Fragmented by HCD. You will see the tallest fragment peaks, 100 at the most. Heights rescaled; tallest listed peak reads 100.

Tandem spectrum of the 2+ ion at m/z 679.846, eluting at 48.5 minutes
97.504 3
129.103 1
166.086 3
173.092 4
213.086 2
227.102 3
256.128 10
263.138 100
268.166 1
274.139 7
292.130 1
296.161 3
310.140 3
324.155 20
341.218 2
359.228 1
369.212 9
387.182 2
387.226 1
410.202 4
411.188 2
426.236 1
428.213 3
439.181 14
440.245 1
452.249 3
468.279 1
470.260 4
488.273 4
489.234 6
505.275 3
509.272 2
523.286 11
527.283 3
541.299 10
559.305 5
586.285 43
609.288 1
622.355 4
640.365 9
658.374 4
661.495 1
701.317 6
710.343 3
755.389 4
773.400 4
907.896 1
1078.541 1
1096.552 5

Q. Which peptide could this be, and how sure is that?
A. TATITAVDPPEPF
Certainty: high
Other possibilities: -

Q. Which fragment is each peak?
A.
- y1+, 166.086
- b2+, 173.092
- int. DP, 213.086
- int. PE, 227.102
- b3-H2O+, 256.128
- y2+, 263.138
- b3+, 274.139
- int. DPP, 310.140
- int. PPE, 324.155
- a4+, 359.228
- b4-H2O+, 369.212
- b4+, 387.226
- int. DPPE, 439.181
- b5-H2O+, 470.260
- b5+, 488.273
- y4+, 489.234
- b6-H2O+, 541.299
- b6+, 559.305
- y5+, 586.285
- b7-H2O+, 640.365
- b7+, 658.374
- y6+, 701.317
- b8-H2O+, 755.389
- b8+, 773.400
- b11-H2O+, 1078.541
- b11+, 1096.552

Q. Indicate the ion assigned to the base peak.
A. The ion at m/z 263.138 is y2+, corresponding to the last 2 residues (PF), charge 1+.

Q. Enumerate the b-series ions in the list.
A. b2, b3, b4, b5, b6, b7, b8 and b11.

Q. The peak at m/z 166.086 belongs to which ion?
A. The peak at m/z 166.086 comes from y1+, that is, the last residue (F), charge 1+.

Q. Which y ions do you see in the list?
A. y1, y2, y4, y5 and y6.